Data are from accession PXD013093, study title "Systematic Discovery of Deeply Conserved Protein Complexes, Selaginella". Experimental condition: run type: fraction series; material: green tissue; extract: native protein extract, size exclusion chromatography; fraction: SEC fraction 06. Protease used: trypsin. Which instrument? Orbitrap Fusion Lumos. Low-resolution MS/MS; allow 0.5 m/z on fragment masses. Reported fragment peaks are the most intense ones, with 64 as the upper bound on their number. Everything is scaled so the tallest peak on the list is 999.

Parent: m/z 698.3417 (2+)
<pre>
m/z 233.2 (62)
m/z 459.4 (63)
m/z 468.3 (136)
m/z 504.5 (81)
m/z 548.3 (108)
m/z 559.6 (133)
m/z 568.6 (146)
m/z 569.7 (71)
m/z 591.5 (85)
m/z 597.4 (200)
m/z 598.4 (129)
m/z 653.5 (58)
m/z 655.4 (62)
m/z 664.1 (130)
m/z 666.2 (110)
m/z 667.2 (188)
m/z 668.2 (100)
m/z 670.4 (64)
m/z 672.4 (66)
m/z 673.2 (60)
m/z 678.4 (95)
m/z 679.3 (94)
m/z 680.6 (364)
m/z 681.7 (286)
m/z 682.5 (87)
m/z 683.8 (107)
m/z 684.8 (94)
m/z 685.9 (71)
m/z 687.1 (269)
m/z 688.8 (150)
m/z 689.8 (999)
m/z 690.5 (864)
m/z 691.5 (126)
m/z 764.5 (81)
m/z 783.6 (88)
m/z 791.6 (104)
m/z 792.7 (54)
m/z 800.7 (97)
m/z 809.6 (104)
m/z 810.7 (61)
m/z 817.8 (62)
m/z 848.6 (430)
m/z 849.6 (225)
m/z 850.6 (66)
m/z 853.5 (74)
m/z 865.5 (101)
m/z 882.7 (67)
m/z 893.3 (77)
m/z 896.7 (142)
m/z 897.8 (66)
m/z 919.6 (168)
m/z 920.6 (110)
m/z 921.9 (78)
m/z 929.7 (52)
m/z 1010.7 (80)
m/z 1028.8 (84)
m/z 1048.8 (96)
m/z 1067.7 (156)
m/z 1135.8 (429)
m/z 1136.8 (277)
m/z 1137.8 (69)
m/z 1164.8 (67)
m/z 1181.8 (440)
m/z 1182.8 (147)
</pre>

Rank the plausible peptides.
FISEAGTGEELSR
ID confidence: almost certain, 99%

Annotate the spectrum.
504.5 → y4
690.5 → y6
791.6 → y7
848.6 → y8
919.6 → y9
1048.8 → y10
1135.8 → y11
568.6 → y11 2+
548.3 → b5
672.4 → y6-H2O
459.4 → b4-H2O
233.2 → a2
689.8 → p-H2O 2+
691.5 → y6 isotope
792.7 → y7 isotope
849.6 → y8 isotope
920.6 → y9 isotope
1136.8 → y11 isotope

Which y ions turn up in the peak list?
y4, y6, y7, y8, y9, y10 and y11.

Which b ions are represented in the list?
b5.